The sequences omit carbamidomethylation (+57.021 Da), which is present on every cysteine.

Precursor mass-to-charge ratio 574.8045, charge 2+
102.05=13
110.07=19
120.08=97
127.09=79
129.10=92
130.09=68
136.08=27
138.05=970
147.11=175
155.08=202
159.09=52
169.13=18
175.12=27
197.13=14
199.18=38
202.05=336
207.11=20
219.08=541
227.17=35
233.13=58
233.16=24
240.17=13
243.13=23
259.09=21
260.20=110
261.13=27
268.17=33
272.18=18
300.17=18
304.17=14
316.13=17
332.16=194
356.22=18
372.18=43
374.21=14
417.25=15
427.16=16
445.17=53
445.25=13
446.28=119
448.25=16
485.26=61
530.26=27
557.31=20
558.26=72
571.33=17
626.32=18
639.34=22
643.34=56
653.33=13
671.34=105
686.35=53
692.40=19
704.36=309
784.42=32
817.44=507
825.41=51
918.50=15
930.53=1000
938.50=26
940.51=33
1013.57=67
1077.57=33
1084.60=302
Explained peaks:
147.11,y1 +K
260.20,y2 +L
446.28,y3 +W
704.36,y5 +EE
817.44,y6 +L
930.53,y7 +L
1077.57,y8 +M(+15.99)
219.08,b2 +AM(+15.99)
332.16,b3 +L
445.25,b4 +L
129.10,y1-H2O
130.09,y1-NH3
557.31,y4-H2O
686.35,y5-H2O
1013.57,y8-CH4SO
155.08,b2-CH4SO
268.17,b3-CH4SO
639.34,b6-CH4SO
825.41,b7-CH4SO
938.50,b8-CH4SO
304.17,a3
417.25,a4
199.18,int. LL-CO
227.17,int. LL
233.13,int. M(+15.99)L-CO
243.13,int. LE
259.09,int. EE
261.13,int. M(+15.99)L
272.18,int. WL-CO
300.17,int. WL
316.13,int. EW
356.22,int. LLE
372.18,int. LEE
374.21,int. M(+15.99)LL
427.16,int. EEW-H2O
445.17,int. EEW
485.26,int. LLEE
558.26,int. LEEW
102.05,Imm-E
159.09,Imm-W
Putative peptide: AM(+15.99)LLEEWLK [confident, 99%]
Modified residues: oxidation on M2; Chemical formula: C53H85N11O15S; Error: -0.2 ppm; Intensity explained: 65%; Bonds covered: 7 of 8; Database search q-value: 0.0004; Order not fixed by the main ion series: none

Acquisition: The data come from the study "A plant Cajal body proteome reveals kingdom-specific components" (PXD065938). Species of origin: Nicotiana benthamiana. Sample conditions: material: leaf nuclear fractions and isolated Cajal bodies; extract: fluorescence-activated sorted nuclei and particles, crosslink reversed; method: label-free, Orbitrap Exploris 480, top20 HCD; pooled peak list. Protease for the digest: trypsin. Processing: isotope clusters collapsed and converted to charge 1; other peaks left as measured.